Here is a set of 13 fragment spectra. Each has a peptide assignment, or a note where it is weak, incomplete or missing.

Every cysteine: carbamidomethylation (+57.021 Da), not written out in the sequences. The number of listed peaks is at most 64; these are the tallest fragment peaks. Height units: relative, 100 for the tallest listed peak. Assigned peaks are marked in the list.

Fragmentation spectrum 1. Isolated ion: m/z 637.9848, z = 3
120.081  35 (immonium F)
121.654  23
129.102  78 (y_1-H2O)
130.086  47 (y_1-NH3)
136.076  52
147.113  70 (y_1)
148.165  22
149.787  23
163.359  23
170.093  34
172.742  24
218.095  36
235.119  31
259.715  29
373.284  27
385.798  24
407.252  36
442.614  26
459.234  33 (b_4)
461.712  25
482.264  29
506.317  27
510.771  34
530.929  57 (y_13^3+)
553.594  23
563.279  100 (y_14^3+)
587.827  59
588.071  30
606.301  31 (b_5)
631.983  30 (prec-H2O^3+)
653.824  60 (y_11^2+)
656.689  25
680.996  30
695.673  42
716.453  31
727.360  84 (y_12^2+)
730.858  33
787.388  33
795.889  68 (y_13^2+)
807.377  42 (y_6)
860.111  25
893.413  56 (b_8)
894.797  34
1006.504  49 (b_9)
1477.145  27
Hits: {"[Gln->pyro-Glu]-QLPHFTADLVQRCSEK": "strong, 90%"}

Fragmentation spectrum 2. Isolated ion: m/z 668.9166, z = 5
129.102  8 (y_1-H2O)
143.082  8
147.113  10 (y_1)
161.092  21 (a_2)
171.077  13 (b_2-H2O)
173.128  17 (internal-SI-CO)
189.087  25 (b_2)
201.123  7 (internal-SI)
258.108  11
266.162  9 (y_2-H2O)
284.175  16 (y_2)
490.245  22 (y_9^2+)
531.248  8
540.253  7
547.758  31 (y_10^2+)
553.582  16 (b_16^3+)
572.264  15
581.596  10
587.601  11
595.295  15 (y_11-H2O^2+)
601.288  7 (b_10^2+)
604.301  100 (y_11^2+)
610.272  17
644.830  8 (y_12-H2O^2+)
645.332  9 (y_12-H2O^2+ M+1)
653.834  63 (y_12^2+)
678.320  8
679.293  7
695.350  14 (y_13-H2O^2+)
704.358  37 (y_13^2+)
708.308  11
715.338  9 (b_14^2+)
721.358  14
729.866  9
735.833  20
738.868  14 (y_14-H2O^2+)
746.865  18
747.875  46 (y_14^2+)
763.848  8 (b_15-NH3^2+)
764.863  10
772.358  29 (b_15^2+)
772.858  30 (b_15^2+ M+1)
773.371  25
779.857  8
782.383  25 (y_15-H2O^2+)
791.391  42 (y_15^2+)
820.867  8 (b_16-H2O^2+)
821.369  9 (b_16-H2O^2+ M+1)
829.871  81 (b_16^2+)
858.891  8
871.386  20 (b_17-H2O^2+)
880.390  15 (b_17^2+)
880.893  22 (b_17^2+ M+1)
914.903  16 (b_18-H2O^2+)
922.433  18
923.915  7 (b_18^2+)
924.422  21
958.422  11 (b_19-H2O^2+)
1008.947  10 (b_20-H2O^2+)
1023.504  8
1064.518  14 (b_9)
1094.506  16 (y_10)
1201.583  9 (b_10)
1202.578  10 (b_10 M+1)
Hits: {"TSIEFQRAMHGGGGNDTSSTVIDNSSRGGHHK": "strong, 90%"}

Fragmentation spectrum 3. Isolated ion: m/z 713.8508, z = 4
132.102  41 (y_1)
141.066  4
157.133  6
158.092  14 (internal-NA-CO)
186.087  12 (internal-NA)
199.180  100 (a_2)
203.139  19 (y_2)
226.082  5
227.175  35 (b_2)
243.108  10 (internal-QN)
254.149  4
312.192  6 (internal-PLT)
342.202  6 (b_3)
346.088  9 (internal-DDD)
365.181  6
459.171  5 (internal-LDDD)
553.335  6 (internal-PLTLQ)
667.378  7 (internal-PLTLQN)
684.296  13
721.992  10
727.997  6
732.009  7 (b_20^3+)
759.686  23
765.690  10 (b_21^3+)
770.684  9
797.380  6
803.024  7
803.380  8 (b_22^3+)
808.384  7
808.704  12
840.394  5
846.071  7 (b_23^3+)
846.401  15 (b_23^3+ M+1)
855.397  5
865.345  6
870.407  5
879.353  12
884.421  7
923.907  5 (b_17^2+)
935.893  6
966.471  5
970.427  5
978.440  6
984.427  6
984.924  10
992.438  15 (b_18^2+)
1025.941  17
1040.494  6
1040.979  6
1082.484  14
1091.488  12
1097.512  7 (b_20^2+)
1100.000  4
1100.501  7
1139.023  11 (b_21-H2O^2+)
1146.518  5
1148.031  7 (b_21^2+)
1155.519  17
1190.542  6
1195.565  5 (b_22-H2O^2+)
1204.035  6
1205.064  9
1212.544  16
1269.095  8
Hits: {"ILDDDFTTHNGHGATHNHPLTLQNAI": "strong, 90%"}

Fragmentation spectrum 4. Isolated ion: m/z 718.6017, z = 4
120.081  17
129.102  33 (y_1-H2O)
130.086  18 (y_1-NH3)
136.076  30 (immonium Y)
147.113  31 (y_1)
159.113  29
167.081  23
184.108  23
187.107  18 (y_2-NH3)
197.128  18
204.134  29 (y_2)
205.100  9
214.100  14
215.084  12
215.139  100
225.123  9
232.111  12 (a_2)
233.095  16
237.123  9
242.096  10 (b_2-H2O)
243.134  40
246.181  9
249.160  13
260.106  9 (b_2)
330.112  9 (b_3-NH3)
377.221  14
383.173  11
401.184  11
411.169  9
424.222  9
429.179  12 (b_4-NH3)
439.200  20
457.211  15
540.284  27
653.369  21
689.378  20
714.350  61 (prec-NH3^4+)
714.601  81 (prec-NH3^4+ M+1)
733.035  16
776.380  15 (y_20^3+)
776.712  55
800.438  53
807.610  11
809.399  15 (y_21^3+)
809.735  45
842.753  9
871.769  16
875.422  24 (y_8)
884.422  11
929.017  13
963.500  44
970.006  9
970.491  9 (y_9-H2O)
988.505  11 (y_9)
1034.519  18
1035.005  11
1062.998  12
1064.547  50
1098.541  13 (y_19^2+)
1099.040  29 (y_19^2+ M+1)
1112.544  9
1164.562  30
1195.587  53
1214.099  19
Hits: {"QMSVVMEEYERTISSLIGEREAEGK": "strong, 90%"}

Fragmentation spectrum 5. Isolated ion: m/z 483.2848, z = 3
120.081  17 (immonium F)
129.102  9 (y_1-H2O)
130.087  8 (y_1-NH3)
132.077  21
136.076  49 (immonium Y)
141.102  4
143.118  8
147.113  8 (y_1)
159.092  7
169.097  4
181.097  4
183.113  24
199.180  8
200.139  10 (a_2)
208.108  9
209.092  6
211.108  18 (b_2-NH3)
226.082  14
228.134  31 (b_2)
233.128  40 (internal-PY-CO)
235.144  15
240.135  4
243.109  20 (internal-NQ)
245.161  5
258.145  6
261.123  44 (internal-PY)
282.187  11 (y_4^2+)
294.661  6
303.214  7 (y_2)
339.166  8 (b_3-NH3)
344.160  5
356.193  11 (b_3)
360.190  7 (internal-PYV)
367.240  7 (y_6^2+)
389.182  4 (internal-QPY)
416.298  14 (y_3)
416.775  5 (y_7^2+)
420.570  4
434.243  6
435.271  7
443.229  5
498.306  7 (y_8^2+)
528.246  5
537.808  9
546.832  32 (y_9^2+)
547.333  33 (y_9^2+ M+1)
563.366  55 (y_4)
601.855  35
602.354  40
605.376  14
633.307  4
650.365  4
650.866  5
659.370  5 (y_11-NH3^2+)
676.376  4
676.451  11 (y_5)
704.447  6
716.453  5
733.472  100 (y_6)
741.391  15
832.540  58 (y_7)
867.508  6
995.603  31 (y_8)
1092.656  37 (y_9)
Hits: {"LNQPYVGIFLRK": "very strong, 99%"}

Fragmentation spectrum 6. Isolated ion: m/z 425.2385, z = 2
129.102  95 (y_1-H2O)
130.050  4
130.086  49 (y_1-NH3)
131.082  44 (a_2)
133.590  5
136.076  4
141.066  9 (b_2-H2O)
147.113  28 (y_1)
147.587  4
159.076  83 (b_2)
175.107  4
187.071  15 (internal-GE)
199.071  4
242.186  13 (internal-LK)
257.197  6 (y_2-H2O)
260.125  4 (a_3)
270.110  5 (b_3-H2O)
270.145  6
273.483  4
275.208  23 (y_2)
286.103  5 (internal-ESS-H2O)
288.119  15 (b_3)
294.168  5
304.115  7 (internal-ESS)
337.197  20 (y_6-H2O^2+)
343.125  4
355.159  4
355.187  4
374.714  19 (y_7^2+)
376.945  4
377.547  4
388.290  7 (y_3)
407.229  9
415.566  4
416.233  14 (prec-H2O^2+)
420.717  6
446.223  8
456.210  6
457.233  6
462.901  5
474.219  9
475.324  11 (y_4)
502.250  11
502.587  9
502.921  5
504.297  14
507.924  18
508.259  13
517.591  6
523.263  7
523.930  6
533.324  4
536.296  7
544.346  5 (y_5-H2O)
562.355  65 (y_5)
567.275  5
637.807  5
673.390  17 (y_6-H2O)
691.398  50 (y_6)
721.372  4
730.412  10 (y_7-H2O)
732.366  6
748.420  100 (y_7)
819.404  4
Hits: {"TGESSLKK": "very strong, 99%"}

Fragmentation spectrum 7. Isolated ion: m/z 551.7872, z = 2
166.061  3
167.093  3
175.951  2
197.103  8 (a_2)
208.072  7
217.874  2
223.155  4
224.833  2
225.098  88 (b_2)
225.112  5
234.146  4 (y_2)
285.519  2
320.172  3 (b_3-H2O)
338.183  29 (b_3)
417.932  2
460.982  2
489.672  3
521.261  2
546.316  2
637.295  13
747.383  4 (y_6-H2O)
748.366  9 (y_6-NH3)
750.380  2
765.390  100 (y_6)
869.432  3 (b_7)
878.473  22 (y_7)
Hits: {"SHIPYRDSK": "strong, 90%"}

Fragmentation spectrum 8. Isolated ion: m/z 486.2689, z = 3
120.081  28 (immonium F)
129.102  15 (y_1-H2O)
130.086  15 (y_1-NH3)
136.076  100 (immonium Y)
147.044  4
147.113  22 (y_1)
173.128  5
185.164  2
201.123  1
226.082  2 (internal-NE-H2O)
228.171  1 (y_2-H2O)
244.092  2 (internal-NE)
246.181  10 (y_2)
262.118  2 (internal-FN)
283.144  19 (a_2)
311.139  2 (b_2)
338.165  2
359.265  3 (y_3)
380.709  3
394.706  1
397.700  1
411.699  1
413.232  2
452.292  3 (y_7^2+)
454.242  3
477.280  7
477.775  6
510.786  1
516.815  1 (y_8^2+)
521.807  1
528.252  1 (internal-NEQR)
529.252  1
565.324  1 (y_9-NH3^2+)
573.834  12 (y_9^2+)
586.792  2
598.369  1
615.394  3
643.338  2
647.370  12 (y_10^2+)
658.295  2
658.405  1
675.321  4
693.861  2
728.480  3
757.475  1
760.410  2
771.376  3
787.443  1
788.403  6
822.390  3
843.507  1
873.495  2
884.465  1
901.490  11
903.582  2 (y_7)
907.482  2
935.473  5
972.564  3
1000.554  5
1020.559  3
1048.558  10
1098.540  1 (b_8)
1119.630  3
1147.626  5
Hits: {"YFNEQRFILVK": "very strong, 99%"}

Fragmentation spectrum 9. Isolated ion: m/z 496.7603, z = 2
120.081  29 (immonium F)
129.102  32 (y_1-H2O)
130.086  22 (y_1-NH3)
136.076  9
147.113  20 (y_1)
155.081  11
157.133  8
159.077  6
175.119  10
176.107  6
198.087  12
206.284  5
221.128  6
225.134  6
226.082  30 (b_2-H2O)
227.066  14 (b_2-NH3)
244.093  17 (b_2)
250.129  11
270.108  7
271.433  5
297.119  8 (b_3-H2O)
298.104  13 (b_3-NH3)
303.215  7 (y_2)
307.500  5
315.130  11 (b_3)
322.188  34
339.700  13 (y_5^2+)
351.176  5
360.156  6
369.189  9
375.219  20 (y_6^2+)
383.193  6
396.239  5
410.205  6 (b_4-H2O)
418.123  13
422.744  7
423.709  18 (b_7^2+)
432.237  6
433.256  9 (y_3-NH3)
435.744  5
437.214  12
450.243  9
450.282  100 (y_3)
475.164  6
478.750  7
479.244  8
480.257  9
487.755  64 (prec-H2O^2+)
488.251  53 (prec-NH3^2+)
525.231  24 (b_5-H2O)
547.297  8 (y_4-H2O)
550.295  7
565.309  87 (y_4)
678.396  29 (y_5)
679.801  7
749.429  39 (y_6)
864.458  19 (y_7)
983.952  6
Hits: {"QDALDFRK": "very strong, 99%"}

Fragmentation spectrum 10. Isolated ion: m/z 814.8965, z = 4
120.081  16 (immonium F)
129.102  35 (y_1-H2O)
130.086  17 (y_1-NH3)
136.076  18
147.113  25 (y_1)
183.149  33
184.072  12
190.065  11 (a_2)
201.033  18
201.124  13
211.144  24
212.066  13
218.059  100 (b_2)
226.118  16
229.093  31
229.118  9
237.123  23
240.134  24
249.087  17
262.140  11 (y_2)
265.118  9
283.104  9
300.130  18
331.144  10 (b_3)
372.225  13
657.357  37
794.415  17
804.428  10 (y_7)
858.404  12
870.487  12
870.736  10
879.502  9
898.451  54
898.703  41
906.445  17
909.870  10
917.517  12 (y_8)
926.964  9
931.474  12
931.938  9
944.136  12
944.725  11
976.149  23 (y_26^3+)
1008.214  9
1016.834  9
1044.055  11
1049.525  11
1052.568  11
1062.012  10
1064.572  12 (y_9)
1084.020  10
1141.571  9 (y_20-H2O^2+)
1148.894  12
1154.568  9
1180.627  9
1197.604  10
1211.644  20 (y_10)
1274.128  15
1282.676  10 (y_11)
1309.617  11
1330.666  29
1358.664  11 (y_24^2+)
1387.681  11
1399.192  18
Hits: {"GCIPIVETSSHDNVNVDHAFFLLAQMVDK": "strong, 90%"}

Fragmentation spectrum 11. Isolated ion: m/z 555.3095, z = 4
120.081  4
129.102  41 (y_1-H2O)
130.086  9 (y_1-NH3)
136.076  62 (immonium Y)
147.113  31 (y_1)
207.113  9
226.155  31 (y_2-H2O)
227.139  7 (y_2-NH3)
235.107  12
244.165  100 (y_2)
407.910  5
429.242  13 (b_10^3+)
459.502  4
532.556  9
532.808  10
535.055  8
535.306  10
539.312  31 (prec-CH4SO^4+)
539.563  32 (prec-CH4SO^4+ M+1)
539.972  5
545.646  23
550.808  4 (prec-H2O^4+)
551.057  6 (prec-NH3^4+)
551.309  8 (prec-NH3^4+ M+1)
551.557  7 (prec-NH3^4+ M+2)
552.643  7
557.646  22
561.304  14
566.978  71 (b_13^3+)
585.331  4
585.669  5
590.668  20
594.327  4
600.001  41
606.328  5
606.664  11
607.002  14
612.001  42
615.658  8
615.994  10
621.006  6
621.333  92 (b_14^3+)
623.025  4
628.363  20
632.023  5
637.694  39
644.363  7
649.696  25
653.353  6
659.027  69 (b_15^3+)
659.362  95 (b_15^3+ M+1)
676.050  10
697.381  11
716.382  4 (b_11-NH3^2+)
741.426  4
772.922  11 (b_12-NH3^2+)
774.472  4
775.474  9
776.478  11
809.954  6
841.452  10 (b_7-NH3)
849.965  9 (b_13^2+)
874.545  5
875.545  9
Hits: {"M[Oxidation]QRTIVIRRDYLHYLPK": "moderate, 80%"}

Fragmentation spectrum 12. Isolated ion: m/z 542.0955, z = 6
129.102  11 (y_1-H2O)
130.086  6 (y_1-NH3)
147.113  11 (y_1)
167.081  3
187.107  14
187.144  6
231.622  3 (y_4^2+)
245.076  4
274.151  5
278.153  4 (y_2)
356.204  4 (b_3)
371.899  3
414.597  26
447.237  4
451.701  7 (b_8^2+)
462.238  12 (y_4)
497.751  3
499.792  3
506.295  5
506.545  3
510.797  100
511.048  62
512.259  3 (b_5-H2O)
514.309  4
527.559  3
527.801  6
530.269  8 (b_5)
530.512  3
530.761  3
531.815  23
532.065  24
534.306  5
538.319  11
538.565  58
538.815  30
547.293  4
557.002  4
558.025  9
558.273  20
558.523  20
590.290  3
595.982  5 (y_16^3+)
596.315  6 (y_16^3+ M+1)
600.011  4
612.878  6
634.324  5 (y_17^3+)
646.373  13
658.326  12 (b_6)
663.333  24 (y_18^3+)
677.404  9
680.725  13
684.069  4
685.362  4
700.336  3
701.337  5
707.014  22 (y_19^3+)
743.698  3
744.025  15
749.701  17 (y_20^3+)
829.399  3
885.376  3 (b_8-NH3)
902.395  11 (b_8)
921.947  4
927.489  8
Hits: {"AQRSSQEDVQMSDADRESARAKPELPSMK": "strong, 90%"}

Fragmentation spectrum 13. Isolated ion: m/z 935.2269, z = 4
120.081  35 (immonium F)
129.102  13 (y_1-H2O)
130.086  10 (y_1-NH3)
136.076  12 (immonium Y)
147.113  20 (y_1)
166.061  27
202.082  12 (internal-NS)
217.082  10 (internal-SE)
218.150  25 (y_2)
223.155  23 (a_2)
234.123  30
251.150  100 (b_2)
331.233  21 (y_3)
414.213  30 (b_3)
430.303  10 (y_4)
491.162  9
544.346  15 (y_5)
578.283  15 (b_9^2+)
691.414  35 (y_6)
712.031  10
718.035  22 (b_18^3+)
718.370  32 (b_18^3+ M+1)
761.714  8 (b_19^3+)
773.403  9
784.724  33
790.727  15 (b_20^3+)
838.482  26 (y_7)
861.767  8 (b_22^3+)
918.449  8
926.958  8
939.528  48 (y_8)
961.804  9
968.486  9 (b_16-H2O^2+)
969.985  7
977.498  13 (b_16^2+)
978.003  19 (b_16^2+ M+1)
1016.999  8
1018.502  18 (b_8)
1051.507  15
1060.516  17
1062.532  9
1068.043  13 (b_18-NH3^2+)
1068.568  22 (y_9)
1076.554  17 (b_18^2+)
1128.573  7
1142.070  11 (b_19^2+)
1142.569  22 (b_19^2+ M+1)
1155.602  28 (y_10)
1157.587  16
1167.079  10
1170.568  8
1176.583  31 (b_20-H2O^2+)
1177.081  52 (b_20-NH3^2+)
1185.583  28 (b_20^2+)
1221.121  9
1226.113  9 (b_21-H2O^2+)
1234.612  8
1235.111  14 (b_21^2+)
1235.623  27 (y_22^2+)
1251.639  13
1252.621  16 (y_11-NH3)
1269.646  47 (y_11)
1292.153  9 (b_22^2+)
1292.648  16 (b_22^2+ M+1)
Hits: {"LHYFTQVEHLSQRLNSPTMSVNSETFFNVLAK": "very strong, 99%"}

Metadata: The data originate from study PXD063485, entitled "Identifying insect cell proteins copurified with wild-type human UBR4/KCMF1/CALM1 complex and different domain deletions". The sample was taken from Trichoplusia ni. Complexes overexpressed in High Five cells, purified by HisTrap and size-exclusion chromatography; in-solution urea denaturation, DTT/IAA, digestion with trypsin, LysC or AspN (semi-specific N-terminal search); Orbitrap Exploris 480. Conditions of this sample: strain: High Five cells; material: purified recombinant human UBR4/KCMF1/CALM1 complex with copurified insect proteins; extract: HisTrap affinity and size-exclusion purification. Enzyme: trypsin. Fragmentation by HCD; spectra measured on Orbitrap Exploris 480.